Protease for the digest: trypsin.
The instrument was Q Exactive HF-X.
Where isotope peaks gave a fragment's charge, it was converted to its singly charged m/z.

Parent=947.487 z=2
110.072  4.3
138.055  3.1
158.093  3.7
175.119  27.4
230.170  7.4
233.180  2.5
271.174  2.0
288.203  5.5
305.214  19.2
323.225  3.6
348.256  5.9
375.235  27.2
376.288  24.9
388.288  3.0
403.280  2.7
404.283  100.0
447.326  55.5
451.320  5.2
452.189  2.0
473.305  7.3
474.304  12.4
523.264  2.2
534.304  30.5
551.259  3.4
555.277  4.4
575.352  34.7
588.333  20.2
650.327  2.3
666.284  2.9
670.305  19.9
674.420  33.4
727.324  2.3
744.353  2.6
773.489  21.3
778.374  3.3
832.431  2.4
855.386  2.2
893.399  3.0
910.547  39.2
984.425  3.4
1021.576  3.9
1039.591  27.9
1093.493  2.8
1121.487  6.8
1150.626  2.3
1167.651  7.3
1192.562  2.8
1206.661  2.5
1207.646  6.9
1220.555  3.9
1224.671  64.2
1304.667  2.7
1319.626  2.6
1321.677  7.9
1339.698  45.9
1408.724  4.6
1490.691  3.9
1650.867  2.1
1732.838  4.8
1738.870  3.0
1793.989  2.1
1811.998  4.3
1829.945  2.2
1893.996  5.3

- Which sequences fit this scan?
  (+304.21)-VC(+47.98)DGQEHVVTVSLR
Certainty: 0.90
Not ruled out: n/a

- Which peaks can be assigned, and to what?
  * 175.119 = y1
* 288.203 = y2
* 375.235 = y3
* 474.304 = y4
* 575.352 = y5
* 674.420 = y6
* 773.489 = y7
* 910.547 = y8
* 1039.591 = y9
* 1167.651 = y10
* 1224.671 = y11
* 1339.698 = y12
* 1490.691 = y13
* 404.283 = b1
* 555.277 = b2
* 670.305 = b3
* 727.324 = b4
* 855.386 = b5
* 984.425 = b6
* 1121.487 = b7
* 1220.555 = b8
* 1319.626 = b9
* 158.093 = y1-NH3
* 271.174 = y2-NH3
* 1021.576 = y9-H2O
* 1150.626 = y10-NH3
* 1206.661 = y11-H2O
* 1207.646 = y11-NH3
* 1321.677 = y12-H2O
* 376.288 = a1
* 1093.493 = a7
* 1192.562 = a8
* 452.189 = internal GQEH
* 110.072 = imm. H
* 305.214 = cleaved tag

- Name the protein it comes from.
  Growth arrest-specific protein 6 (GAS6, Q14393), residues 569 to 582.

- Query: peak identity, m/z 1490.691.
  Assignment for m/z 1490.691: y13, i.e. the last 13 residues (CDGQEHVVTVSLR), charge 1+.

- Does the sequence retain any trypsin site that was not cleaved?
  Missed cleavages: none.